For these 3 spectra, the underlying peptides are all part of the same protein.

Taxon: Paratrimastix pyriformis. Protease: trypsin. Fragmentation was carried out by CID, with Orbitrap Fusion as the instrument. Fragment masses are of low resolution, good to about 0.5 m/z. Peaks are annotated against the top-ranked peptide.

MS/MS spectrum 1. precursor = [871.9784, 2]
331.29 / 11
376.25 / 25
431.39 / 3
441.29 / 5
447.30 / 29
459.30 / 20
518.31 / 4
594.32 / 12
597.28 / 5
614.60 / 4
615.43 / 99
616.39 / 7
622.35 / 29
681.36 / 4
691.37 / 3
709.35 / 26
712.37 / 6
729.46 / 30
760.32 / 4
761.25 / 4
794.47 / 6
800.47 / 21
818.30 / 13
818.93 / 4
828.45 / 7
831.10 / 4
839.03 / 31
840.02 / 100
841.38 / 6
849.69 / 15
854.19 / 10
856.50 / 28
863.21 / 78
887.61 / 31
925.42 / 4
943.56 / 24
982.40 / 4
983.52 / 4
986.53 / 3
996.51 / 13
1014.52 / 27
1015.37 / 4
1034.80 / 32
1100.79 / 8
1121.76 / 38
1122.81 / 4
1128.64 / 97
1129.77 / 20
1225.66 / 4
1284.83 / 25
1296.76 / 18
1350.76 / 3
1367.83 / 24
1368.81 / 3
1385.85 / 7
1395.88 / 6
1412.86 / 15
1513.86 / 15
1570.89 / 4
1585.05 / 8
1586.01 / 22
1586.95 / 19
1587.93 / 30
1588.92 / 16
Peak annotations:
376.25 y1 +K(+229.16)
447.30 y2 +A
518.31 y3 +A
615.43 y4 +P
729.46 y5 +N
800.47 y6 +A
887.61 y7 +S
1034.80 y8 +F
1121.76 y9 +S
1284.83 y10 +Y
1412.86 y11 +Q
331.29 b1 +(+229.16)-T
459.30 b2 +Q
622.35 b3 +Y
709.35 b4 +S
856.50 b5 +F
943.56 b6 +S
1014.52 b7 +A
1128.64 b8 +N
1225.66 b9 +P
1296.76 b10 +A
1367.83 b11 +A
712.37 y5-NH3
1395.88 y11-NH3
441.29 b2-H2O
691.37 b4-H2O
925.42 b6-H2O
996.51 b7-H2O
1350.76 b11-NH3
431.39 a2
594.32 a3
681.36 a4
828.45 a5
986.53 a7
863.21 precursor-H2O^2+
616.39 y4 M+1
1015.37 b7 M+1
1122.81 y9 M+1
1129.77 b8 M+1
1368.81 b11 M+1
Peptide: (+229.16)-TQYSFSANPAAK(+229.16)
Confidence: 99%

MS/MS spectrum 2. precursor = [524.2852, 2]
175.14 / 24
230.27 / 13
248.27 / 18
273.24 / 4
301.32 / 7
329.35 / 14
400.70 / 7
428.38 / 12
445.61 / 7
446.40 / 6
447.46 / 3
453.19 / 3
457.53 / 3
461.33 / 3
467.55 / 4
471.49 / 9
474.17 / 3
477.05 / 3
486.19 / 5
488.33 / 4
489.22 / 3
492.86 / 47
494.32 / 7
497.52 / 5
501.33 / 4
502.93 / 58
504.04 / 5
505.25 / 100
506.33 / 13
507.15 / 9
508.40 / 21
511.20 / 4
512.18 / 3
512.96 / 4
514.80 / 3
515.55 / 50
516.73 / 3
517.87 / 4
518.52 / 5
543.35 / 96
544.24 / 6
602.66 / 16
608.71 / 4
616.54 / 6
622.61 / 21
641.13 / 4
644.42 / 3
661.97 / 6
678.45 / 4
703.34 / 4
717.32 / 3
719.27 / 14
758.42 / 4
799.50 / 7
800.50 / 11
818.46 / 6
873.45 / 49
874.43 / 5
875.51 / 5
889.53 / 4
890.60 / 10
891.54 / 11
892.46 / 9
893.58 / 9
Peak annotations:
175.14 y1 +R
505.25 y4 +TND
719.27 y6 +VD
329.35 b1 +(+229.16)-V
428.38 b2 +V
543.35 b3 +D
644.42 b4 +T
758.42 b5 +N
873.45 b6 +D
301.32 a1
515.55 precursor-H2O^2+
506.33 y4 M+1
544.24 b3 M+1
874.43 b6 M+1
Peptide: (+229.16)-VVDTNDR
Confidence: 95%

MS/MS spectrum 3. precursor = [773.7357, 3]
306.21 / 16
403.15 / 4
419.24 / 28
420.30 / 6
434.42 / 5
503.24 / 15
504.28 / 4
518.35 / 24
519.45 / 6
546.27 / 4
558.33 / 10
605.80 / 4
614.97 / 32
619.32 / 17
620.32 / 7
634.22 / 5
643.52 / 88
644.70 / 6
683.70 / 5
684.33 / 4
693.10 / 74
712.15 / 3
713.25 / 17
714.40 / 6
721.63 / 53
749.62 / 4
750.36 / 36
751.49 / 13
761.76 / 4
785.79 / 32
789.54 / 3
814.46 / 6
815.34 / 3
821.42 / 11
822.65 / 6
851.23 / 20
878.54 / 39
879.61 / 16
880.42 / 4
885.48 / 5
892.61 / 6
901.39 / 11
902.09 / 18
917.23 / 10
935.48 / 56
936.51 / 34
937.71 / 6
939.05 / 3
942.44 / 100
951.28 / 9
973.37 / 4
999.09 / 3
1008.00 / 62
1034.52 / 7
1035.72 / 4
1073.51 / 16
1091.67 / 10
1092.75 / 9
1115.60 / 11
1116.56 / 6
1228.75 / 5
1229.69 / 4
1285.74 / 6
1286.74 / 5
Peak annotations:
306.21 y2 +MR
419.24 y3 +L
518.35 y4 +V
619.32 y5 +T
750.36 y6 +M
821.42 y7 +A
878.54 y8 +G
935.48 y9 +G
1034.52 y10 +V
1091.67 y11 +G
546.27 y11^2+
503.24 b3 +(+229.16)-SGE
713.25 b5 +PL
814.46 b6 +T
885.48 b7 +A
1115.60 b9 +DD
558.33 b9^2+
1228.75 b10 +L
614.97 b10^2+
1285.74 b11 +G
643.52 b11^2+
693.10 b12^2+ +V
721.63 b13^2+ +G
785.79 b15^2+ +GA
901.39 b17^2+ +MT
951.28 b18^2+ +V
1008.00 b19^2+ +L
605.80 b10-H2O^2+
892.61 b17-H2O^2+
1073.51 b20^2+ or y11-H2O
420.30 y3 M+1
504.28 b3 M+1
519.45 y4 M+1
620.32 y5 M+1
714.40 b5 M+1
751.49 y6 M+1
815.34 b6 M+1
879.61 y8 M+1
936.51 y9 M+1
1116.56 b9 M+1
1229.69 b10 M+1
1286.74 b11 M+1
Peptide: (+229.16)-SGEPLTADDLGVGGAMTVLMR
Confidence: 99%

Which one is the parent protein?
formate--tetrahydrofolate ligase (PAPYR_5307, A0ABQ8UMU2).

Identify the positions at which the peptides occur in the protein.
VVDTNDR (223-229), SGEPLTADDLGVGGAMTVLMR (286-306), TQYSFSANPAAK (571-582).

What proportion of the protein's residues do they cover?
They cover 6% of the protein, 40 of its 639 residues.